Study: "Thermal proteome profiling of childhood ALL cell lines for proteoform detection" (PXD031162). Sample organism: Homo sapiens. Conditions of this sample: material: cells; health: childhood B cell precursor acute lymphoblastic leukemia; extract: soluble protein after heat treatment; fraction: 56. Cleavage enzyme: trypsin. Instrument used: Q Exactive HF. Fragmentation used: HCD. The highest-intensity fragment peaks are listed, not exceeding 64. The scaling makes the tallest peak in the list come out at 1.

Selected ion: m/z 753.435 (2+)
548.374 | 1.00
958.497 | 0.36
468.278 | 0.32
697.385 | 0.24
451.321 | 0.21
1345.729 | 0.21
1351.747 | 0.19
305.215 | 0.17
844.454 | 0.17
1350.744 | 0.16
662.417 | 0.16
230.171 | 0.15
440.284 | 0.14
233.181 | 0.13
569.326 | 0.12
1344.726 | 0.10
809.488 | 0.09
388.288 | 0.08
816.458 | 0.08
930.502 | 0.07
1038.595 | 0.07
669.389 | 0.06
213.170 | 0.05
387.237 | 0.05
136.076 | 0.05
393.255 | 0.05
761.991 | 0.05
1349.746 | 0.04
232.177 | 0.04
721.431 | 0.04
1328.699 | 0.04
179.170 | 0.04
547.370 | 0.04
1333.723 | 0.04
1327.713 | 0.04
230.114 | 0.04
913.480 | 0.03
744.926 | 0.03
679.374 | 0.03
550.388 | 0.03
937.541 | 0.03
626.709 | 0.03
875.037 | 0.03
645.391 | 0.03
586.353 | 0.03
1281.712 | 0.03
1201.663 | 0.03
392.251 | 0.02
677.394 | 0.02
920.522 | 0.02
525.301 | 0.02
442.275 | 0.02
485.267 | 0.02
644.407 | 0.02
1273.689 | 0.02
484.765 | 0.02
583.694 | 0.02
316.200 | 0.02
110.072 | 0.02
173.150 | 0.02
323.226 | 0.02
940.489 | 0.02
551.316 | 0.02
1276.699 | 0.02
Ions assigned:
451.321 → y1 +K(tmtpro)
548.374 → y2 +P
662.417 → y3 +N
809.488 → y4 +F
937.541 → y5 +Q
1038.595 → y6 +T
468.278 → b1 +(tmtpro)-Y
569.326 → b2 +T
697.385 → b3 +Q
844.454 → b4 +F
958.497 → b5 +N
644.407 → y3-H2O
645.391 → y3-NH3
920.522 → y5-NH3
551.316 → b2-H2O
679.374 → b3-H2O
940.489 → b5-H2O
440.284 → a1
669.389 → a3
816.458 → a4
930.502 → a5
744.926 → prec-NH3²⁺
230.114 → int(TQ)
136.076 → immonium Y
305.215 → intact tag
Call: (tmtpro)-YTQFNPK(tmtpro)
Confidence in the match: 0.99
Modified residues: a TMTpro tag on the N-terminus and a TMTpro tag on K7
Chemical formula: C58[13C]14H110N12[15N]4O18
Matched intensity: 64%
Bond coverage: 6 of 6
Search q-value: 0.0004
Neutral mass: 1504.855 Da